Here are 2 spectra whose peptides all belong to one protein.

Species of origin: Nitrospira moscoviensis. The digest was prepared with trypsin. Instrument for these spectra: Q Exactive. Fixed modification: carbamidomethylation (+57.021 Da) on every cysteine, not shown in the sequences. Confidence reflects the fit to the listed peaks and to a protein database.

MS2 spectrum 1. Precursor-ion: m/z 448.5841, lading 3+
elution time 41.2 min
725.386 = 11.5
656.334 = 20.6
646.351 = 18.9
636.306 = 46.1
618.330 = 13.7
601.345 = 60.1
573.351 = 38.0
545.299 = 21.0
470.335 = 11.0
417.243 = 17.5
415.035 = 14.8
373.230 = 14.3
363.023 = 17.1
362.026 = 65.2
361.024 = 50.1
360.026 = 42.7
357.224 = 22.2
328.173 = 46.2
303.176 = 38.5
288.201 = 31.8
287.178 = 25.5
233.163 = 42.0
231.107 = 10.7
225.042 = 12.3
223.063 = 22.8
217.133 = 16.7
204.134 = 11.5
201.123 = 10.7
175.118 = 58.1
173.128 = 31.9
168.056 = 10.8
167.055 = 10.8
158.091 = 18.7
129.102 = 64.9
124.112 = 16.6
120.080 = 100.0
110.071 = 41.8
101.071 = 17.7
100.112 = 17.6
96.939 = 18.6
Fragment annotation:
y(1) +R: 175.118
y(2) +L: 288.201
y(3) +E: 417.243
y(4) +Q: 545.299
y(5) +T: 646.351
b(2) +SL: 201.123
b(3) +R: 357.224
b(5) +PF: 601.345
y(1)-NH3: 158.091
y(6)-H2O: 725.386
a(2): 173.128
a(5): 573.351
imm Q: 101.071
imm F: 120.080
Peptide: SLRPFPTQELR (high, 99%)

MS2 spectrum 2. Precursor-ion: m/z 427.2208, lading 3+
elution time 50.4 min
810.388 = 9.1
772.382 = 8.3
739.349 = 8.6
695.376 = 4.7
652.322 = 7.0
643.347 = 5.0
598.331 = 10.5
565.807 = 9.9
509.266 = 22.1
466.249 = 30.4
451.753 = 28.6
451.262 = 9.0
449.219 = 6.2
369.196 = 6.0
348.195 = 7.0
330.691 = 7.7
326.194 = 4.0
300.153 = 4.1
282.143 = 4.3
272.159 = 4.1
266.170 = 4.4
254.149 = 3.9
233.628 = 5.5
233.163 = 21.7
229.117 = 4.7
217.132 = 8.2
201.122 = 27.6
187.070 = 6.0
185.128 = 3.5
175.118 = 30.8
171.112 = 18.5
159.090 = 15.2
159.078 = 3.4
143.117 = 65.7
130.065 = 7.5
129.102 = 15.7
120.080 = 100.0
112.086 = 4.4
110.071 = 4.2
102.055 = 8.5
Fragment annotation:
y(1) +R: 175.118
y(3) +GH: 369.196
y(4) +P: 466.249
y(4)(2+): 233.628
y(5) +W: 652.322
y(6) +S: 739.349
y(7) +A: 810.388
b(2) +GL: 171.112
b(3) +E: 300.153
y(4)-NH3: 449.219
b(3)-H2O: 282.143
a(2): 143.117
a(3): 272.159
imm E: 102.055
imm H: 110.071
imm R-NH3: 112.086
imm W: 159.090
Peptide: GLEGIASWPGHR (high, 99%)

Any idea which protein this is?
Pyruvate:ferredoxin oxidoreductase alpha subunit (forA, A0A0K2G835).

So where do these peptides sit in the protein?
GLEGIASWPGHR (135-146), SLRPFPTQELR (343-353).

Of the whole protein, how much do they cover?
Covered: 23 of 444 residues = 5%.